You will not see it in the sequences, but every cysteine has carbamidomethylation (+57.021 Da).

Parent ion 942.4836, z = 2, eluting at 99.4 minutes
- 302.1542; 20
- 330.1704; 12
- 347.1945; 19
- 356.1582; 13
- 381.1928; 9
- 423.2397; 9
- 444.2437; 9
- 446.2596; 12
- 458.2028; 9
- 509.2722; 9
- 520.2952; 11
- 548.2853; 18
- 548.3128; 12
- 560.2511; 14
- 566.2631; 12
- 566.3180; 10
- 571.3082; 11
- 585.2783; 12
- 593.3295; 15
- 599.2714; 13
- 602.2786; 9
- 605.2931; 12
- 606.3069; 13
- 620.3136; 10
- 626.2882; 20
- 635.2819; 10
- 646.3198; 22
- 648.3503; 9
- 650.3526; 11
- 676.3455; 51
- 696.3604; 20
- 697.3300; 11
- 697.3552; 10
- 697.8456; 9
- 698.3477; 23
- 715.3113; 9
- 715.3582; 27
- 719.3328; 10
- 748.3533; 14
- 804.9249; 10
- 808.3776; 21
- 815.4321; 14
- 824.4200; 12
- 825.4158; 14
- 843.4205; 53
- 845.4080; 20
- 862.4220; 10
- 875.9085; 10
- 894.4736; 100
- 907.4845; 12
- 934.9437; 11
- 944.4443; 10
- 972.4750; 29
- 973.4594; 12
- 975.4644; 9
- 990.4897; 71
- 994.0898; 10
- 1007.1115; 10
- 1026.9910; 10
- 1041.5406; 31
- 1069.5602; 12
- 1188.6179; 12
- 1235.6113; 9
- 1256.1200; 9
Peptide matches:
1. TNGITDLQFPFGFVQLS (confidence 0.50)
2. TNGITDIQFPFGFVQLS (confidence 0.50)
Peak annotations under the best match:
347.1945  y3
446.2596  y4
548.2853  PFGFV internal
593.3295  y5
602.2786  b6
650.3526  y6
676.3455  PFGFVQ internal
697.3552  b7-H2O
715.3582  b7
825.4158  b8-H2O
843.4205  b8
894.4736  y8
972.4750  b9-H2O
973.4594  b9-NH3
990.4897  b9
1041.5406  y9

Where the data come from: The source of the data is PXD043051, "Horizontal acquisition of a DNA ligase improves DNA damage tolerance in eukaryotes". Taxon: Adineta vaga. Sample details: material: whole animal soluble protein extract. The sample was digested using trypsin. Note that the instrument was timsTOF Pro.